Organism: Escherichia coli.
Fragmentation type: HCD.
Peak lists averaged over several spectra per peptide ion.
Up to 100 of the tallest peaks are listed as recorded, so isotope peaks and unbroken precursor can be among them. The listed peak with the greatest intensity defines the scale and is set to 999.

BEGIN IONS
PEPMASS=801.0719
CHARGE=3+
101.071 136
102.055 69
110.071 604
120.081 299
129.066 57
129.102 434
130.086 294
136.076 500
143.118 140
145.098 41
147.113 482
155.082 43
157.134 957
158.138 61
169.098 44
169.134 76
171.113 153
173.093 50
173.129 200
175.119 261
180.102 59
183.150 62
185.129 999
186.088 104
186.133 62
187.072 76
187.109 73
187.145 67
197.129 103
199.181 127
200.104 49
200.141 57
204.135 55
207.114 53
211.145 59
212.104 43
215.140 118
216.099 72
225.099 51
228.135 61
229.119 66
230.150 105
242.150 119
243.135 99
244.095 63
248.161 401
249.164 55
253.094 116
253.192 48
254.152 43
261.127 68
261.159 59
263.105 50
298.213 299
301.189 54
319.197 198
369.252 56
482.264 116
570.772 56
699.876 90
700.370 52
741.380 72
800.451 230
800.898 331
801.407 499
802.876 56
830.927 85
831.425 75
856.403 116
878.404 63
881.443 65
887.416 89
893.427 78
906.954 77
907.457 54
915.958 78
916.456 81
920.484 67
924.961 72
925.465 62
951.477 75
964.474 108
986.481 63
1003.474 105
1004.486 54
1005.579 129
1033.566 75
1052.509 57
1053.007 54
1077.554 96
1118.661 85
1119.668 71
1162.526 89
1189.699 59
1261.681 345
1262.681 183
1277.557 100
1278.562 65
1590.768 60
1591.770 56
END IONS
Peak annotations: imm Q = 101.071, imm H = 110.071, imm F = 120.081, int(AG) = 129.066, y1-H2O = 129.102, y1-NH3 = 130.086, imm Y = 136.076, int(GI-CO) = 143.118, int(AT-CO) = 145.098, y1 = 147.113, int(AT-H2O) = 155.082, a2 = 157.134, a2 isotope = 158.138, int(GI) = 171.113, int(AT) = 173.093, b2 = 185.129, int(GQ) = 186.088, b2 isotope = 186.133, int(QS) = 216.099, y2-H2O = 230.150, int(LAG) = 242.150, y2 = 248.161, y2 isotope = 249.164, int(FD) = 263.105, b3 = 298.213, y3-H2O = 301.189, y3 = 319.197, b4 = 369.252, y4 = 482.264, y10 2+ = 570.772, b14 2+ = 699.876, b14 2+ isotope = 700.370, y7 = 741.380, b16 2+ = 830.927, b16 2+ isotope = 831.425, y8 = 856.403, b17 2+ = 881.443, b18-H2O 2+ = 915.958, b18-H2O 2+ isotope = 916.456, b18 2+ = 924.961, b18 2+ isotope = 925.465, b19-H2O 2+ = 951.477, y9 = 1003.474, y9 isotope = 1004.486, y20 2+ = 1052.509, y20 2+ isotope = 1053.007, b13 = 1261.681, b13 isotope = 1262.681, y11 = 1277.557, y11 isotope = 1278.562, y14 = 1590.768, y14 isotope = 1591.770
Peptide candidates:
- ALLAGQSGISLIDHFDTSAYATK with a sodium ion in place of a proton (+21.982 Da); the site is not settled (99%)
Organism: Escherichia coli